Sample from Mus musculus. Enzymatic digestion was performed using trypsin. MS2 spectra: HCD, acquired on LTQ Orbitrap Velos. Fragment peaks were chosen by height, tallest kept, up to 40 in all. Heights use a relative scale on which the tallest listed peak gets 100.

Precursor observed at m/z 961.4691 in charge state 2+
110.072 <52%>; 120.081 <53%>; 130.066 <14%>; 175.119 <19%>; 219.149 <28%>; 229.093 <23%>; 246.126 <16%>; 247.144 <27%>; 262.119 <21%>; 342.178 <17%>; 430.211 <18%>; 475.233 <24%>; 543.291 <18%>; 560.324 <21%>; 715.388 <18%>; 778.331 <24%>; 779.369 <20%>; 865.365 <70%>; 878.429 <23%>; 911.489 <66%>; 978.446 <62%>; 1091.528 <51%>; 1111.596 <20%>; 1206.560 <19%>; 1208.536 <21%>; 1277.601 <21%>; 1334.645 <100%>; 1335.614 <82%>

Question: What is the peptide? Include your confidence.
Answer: VFNNIGADLLSGSESENR (confident)

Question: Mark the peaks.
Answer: immonium F = 120.08, y(1) = 175.12, a(2) = 219.15, int. NN = 229.09, b(2) = 247.14, int. FN = 262.12, int. NNI = 342.18, b(4) = 475.23, y(7) = 778.33, y(8) = 865.37, y(9) = 978.45, y(10) = 1091.53, y(11) = 1206.56, y(12) = 1277.60

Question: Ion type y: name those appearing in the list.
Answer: y1, y7, y8, y9, y10, y11 and y12.

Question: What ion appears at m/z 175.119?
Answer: The peak at m/z 175.119 belongs to y(1), i.e. the last residue (R), charge 1+.